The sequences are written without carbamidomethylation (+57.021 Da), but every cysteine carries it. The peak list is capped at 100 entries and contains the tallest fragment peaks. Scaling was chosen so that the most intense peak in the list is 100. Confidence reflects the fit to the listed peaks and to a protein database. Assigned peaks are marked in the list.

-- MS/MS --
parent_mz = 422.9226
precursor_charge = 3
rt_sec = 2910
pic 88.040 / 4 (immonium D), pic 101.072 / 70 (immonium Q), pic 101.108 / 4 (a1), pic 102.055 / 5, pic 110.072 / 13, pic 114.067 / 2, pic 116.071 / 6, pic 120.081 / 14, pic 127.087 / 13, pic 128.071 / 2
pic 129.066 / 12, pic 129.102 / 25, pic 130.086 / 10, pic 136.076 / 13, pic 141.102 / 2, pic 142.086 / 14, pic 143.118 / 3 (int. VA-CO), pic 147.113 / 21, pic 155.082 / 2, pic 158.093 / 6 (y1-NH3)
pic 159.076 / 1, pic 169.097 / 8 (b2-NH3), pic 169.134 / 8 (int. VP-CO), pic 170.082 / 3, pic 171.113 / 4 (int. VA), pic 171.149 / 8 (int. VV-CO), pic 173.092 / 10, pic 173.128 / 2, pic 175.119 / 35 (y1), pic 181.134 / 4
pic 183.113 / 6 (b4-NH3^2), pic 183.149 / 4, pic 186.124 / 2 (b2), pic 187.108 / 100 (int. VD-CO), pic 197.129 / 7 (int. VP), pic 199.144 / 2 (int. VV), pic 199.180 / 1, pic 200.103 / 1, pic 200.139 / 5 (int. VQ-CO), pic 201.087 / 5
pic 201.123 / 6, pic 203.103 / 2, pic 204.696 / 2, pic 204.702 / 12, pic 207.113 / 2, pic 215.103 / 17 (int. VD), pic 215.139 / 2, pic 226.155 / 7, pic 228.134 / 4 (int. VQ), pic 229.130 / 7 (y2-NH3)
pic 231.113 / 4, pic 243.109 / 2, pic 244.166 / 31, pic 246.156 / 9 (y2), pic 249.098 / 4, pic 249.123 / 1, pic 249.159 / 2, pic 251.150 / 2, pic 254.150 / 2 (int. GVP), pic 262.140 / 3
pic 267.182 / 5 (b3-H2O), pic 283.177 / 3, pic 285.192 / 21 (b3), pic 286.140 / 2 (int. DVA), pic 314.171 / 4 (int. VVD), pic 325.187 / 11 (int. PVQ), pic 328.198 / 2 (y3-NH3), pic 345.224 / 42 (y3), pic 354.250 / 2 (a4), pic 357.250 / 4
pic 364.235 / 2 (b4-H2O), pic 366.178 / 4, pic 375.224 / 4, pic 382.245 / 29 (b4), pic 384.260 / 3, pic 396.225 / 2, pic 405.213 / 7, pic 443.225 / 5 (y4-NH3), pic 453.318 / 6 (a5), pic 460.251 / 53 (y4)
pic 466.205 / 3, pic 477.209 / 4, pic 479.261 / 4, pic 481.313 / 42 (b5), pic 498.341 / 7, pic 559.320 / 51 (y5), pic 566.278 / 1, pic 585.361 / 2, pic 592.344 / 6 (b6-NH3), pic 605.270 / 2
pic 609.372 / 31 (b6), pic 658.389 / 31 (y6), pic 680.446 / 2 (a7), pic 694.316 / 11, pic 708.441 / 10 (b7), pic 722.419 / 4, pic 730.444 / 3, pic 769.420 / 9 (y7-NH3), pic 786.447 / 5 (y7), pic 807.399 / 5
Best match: KGVPVQVVDVAR (confidence 99%)
Elemental formula: C56H99N17O16; Calculated mass: 1265.7456 Da; Error: +0.3 ppm; Backbone bonds with an ion: 10 of 11; Precursor neutral mass: 1265.746 Da

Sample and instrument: Protein digestion was performed with trypsin. MS used: Q Exactive.